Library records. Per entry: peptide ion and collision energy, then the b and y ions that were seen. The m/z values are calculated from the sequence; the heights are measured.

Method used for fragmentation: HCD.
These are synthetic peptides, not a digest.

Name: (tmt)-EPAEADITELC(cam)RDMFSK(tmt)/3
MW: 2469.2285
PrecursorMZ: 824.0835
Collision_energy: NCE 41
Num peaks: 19
359.213 100 b1
376.276 40 y1
456.266 10 b2
463.308 22 y2
506.776 4 y6^2
527.303 14 b3
610.376 19 y3
643.333 11 y8^2
656.345 21 b4
727.382 8 b5
741.417 18 y4
814.921 23 y11^2
842.409 47 b6
856.444 14 y5
907.953 6 y13^2
955.493 8 b7
972.474 4 y14^2
1007.992 6 y15^2
1056.541 33 b8

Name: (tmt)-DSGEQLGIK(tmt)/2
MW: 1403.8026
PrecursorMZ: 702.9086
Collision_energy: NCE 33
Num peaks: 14
345.197 55 b1
376.276 100 y1
432.229 9 b2
489.360 10 y2
546.381 78 y3
618.293 47 b4
659.465 12 y4
746.352 64 b5
787.524 16 y5
859.436 37 b6
916.457 31 b7
973.588 11 y7
1029.541 51 b8
1060.620 57 y8

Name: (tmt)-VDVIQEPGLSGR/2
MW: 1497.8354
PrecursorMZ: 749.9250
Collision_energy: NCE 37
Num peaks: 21
175.119 15 y1
232.140 4 y2
319.172 6 y3
329.239 22 b1
432.257 3 y4
444.266 86 b2
489.278 2 y5
543.334 42 b3
586.331 100 y6
656.418 38 b4
715.373 9 y7
784.477 36 b5
843.432 16 y8
913.519 48 b6
956.516 21 y9
1010.572 1 b7
1055.584 44 y10
1067.593 9 b8
1170.611 34 y11
1180.677 3 b9
1267.710 1 b10

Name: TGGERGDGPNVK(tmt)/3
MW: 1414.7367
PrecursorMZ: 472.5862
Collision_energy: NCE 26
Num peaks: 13
159.076 12 b2
343.724 9 y4^2
376.276 100 y1
414.186 5 b9^2
471.207 17 b10^2
475.344 42 y2
520.741 10 b11^2
589.387 21 y3
629.341 30 y10^2
657.852 42 y11^2
673.290 15 b7
730.311 56 b8
941.407 34 b10

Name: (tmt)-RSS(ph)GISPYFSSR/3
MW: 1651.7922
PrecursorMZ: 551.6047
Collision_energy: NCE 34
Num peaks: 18
175.119 42 y1
193.639 9 b1^2
237.155 11 b2^2
262.151 8 y2
320.654 16 b3^2
349.183 20 y3
378.687 41 y6^2
405.707 14 b5^2
422.203 9 y7^2
449.223 12 b6^2
496.251 59 y4
579.281 13 b8^2
652.816 3 b9^2
659.315 39 y5
756.367 100 y6
843.400 61 y7
956.484 6 y8
1013.505 21 y9